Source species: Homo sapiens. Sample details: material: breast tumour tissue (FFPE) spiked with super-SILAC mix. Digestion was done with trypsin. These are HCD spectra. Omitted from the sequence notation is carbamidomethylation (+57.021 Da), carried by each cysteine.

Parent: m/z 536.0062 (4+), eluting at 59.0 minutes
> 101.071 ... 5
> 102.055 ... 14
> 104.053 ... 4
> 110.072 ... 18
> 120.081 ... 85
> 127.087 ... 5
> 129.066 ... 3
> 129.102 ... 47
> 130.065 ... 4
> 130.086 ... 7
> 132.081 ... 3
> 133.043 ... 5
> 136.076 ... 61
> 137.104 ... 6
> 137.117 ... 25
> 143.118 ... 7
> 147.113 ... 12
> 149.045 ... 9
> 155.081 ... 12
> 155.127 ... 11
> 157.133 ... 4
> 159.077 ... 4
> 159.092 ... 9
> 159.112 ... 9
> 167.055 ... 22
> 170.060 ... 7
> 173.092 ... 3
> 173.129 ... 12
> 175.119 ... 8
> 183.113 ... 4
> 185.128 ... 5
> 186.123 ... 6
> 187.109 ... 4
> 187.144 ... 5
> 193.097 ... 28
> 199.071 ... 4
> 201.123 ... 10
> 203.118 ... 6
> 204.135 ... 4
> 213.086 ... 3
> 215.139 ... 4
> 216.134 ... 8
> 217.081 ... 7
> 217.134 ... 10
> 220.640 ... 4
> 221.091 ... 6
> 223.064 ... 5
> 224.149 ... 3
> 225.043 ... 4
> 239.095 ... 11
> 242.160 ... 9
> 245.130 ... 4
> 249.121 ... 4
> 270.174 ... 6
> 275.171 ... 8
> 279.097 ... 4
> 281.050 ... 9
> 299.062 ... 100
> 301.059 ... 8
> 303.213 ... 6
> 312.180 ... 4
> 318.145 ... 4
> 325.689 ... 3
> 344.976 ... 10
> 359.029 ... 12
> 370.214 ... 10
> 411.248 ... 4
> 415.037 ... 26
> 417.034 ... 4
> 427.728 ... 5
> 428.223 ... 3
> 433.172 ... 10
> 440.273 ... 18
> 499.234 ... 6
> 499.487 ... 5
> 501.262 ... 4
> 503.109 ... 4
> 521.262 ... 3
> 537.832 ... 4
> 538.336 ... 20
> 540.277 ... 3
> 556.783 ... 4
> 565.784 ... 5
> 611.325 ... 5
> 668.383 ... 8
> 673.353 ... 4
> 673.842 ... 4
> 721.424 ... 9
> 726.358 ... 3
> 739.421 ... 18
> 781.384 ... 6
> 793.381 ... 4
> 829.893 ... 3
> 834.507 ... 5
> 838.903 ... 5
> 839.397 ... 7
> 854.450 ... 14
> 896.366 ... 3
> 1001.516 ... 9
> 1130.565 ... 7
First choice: FPGYDSESKEFN(+0.98)AEVHRK, secure
Mods: deamidation on N12
Chemical formula: C95H137N25O32
Monoisotopic mass: 2139.9861 Da
Backbone bonds with an ion: 14 of 17
From protein: Large ribosomal subunit protein uL18 (RPL5, P46777)
Location: 180-197
Observed mass: 2139.996 Da
Residues whose order the peaks leave open: G3-Y4, S6-E7, S8-K9
Assigned peaks: 120.081 [Imm-F] | 136.076 [Imm-Y] | 129.102 [y1-H2O] | 440.273 [y3] | 739.421 [y6] | 110.072 [Imm-H] | 102.055 [Imm-E] | 854.450 [y7] | 147.113 [y1] | 433.172 [internal PGYD] | 217.134 [a2] | 370.214 [y6++] | 1001.516 [y8] | 668.383 [y5] | 130.086 [y1-NH3] | 1130.565 [y9] | 270.174 [y4++] | 303.213 [y2] | 499.234 [y17++++] | 781.384 [y13++] | 427.728 [y7++] | 565.784 [y9++] | 838.903 [y14++] | 499.487 [y17++++ M+1] | 501.262 [y8++] | 220.640 [y3++] | 673.353 [y11++] | 245.130 [b2] | 318.145 [internal PGY] | 556.783 [y9-H2O++] | 521.262 [y13+++] | 829.893 [y14-H2O++] | 325.689 [y5-H2O++]